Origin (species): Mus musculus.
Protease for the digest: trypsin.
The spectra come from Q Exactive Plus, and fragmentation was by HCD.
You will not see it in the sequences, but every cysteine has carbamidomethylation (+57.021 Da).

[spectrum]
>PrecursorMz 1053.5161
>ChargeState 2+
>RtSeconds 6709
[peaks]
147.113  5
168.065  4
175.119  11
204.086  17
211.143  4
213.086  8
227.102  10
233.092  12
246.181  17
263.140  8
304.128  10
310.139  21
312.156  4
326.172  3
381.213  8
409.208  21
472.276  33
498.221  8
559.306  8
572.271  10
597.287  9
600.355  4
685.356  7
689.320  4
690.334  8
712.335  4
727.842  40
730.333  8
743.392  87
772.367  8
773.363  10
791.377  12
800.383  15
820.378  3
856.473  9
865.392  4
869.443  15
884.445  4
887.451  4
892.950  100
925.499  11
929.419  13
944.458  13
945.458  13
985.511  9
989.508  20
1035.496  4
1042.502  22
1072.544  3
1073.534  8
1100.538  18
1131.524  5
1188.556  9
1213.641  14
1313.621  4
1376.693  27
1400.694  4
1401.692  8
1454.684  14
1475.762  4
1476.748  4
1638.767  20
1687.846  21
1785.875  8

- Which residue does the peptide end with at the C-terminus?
  K (lysine).

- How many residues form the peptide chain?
  Residues: 19.

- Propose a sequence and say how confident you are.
  YSAPPDVYLDEIPSSPEVK
Confidence in the match: secure, 99%
Lower-ranked matches: none found

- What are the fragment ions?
  892.950 [y16++], 743.392 [y7], 472.276 [y4], 1376.693 [y12], 409.208 [PPDV internal], 1687.846 [y15], 310.139 [PPD internal], 1100.538 [y10], 246.181 [y2], 1213.641 [y11], 233.092 [b2-H2O], 304.128 [b3-H2O], 572.271 [PPDVY internal], 227.102 [PE internal], 856.473 [y8], 597.287 [PSSPEV internal], 985.511 [y9], 498.221 [PSSPE internal], 213.086 [PD internal], 263.140 [VY internal], 730.333 [b7], 559.306 [y5], 685.356 [PPDVYL internal], 147.113 [y1], 712.335 [b7-H2O], 884.445 [y16-NH3++], 312.156 [PDV internal], 211.143 [IP internal], 1475.762 [y13], 326.172 [PEV internal]

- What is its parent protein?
  Serine/threonine-protein kinase WNK2 (Wnk2, Q3UH66), residues 1712 to 1730.

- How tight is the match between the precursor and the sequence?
  We calculate m/z 1053.5175, so the error is -1.3 ppm.

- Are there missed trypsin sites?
  Missed sites: 0.